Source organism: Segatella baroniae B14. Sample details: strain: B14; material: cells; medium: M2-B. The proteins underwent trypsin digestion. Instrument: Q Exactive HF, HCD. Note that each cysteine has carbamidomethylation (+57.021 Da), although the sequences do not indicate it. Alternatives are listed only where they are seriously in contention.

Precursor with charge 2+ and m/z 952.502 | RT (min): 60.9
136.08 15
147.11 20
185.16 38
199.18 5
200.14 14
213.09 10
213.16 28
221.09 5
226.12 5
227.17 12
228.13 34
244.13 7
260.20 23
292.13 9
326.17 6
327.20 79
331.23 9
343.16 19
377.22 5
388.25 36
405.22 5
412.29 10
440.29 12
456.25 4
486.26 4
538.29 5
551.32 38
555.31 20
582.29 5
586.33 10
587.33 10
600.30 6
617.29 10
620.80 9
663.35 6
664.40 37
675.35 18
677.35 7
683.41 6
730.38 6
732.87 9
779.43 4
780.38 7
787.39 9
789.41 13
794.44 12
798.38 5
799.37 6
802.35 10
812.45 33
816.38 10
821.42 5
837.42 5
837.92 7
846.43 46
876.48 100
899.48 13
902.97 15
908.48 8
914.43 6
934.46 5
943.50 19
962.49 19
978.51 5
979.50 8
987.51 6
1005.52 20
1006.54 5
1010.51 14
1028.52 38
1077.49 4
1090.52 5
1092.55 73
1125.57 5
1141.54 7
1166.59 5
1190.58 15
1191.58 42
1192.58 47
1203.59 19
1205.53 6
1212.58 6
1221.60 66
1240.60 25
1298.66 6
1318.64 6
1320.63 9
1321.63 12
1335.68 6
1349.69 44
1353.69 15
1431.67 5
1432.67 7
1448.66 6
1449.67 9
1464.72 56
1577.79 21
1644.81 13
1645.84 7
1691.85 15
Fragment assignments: 147.11 (y1 +K), 260.20 (y2 +I), 331.23 (y3 +A), 388.25 (y4 +G), 551.32 (y5 +Y), 664.40 (y6 +I), 779.43 (y7 +D), 876.48 (y8 +P), 1005.52 (y9 +E), 1092.55 (y10 +S), 1221.60 (y11 +E), 1349.69 (y12 +K), 675.35 (y12(2+)), 1464.72 (y13 +D), 732.87 (y13(2+)), 1577.79 (y14 +L), 789.41 (y14(2+)), 1691.85 (y15 +N), 846.43 (y15(2+)), 902.97 (y16(2+) +I), 213.16 (b2 +VI), 327.20 (b3 +N), 440.29 (b4 +L), 555.31 (b5 +D), 683.41 (b6 +K), 812.45 (b7 +E), 899.48 (b8 +S), 1028.52 (b9 +E), 1125.57 (b10 +P), 1240.60 (b11 +D), 620.80 (b11(2+)), 1353.69 (b12 +I), 677.35 (b12(2+)), 787.39 (b14(2+) +YG), 1644.81 (b15 +A), 987.51 (y9-18), 1203.59 (y11-18), 837.42 (y15-18(2+)), 837.92 (y15-17(2+)), 538.29 (b5-17), 794.44 (b7-18), 1010.51 (b9-18), 1335.68 (b12-18), 185.16 (a2), 412.29 (a4), 943.50 (precursor-18(2+)), 200.14 (int(IN-28)), 213.09 (int(PD)), 221.09 (int(YG)), 228.13 (int(IN)), 244.13 (int(DK)), 292.13 (int(YGA)), 326.17 (int(PDI)), 343.16 (int(NLD)), 405.22 (int(IYGA)), 456.25 (int(INLD)), 486.26 (int(LDKE)), 617.29 (int(PDIYGA)), 136.08 (immonium Y)
Assignment: VINLDKESEPDIYGAIK
Probability correct: 99%
Chemical formula: C85H138N20O29 | Calculated mass: 1902.9939 Da | Matched intensity: 77% | Bond coverage: 16 of 16 | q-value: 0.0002 | Protein match: Phosphoenolpyruvate carboxykinase (ATP) (pckA, D8DZS4) | Order not fixed by the main ion series: none